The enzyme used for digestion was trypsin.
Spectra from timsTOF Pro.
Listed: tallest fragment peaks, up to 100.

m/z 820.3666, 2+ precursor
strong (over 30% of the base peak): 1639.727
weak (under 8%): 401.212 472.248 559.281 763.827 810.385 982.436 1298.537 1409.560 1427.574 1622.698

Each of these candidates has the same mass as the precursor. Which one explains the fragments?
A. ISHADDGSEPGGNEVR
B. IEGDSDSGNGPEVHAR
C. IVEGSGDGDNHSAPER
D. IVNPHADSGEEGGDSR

C, sequence IVEGSGDGDNHSAPER.

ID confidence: secure
Peak labels: 401.212 is y3, 472.248 is y4, 559.281 is y5, 763.827 is y15 2+, 810.385 is y7, 982.436 is y9, 1298.537 is y13, 1409.560 is y14-H2O, 1427.574 is y14, 1639.727 is precursor